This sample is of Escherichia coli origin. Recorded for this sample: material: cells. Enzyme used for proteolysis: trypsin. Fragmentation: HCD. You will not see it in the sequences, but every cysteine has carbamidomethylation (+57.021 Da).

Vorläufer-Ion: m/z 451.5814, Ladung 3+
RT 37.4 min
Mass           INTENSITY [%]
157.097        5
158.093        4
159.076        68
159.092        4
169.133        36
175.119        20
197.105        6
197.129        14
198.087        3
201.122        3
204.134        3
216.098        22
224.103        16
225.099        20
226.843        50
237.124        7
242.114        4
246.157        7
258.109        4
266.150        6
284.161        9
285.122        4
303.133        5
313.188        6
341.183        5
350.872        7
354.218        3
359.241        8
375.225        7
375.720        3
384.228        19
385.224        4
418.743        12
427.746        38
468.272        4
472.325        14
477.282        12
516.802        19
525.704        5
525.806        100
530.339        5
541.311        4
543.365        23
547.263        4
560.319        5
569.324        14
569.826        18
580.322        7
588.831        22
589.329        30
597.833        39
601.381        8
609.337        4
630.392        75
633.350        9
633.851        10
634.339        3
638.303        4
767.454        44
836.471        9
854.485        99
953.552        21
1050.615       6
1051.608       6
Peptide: SAGSPVSHSALIAR, 0.99
Monoisotopic mass: 1351.7208 Da
Precursor mass error: +1.2 ppm
Intensity explained: 86%
Taxon: Escherichia coli
Observed mass: 1351.722 Da
Residues the ladder does not order: none
Peaks accounted for:
ion	m/z
y1	175.119
y2	246.157
y3	359.241
y4	472.325
y5	543.365
y6	630.392
y7	767.454
y7^2	384.228
y8	854.485
y8^2	427.746
y9	953.552
y9^2	477.282
y10	1050.615
y10^2	525.806
y11^2	569.324
y12^2	597.833
y13^2	633.350
b2	159.076
b3	216.098
b4	303.133
y1-NH3	158.093
y7-H2O^2	375.225
y7-NH3^2	375.720
y8-H2O	836.471
y8-H2O^2	418.743
y9-H2O^2	468.272
y10-H2O^2	516.802
y11-H2O^2	560.319
y12-H2O^2	588.831
b3-H2O	198.087
b4-H2O	285.122
int. PV-CO	169.133
int. SH-CO	197.105
int. PV	197.129
int. GSP-H2O	224.103
int. SH	225.099
int. GSP	242.114
int. SPV-H2O	266.150
int. SPV	284.161
int. GSPV	341.183
y11^2 isotope	569.826
y12-H2O^2 isotope	589.329
y13^2 isotope	633.851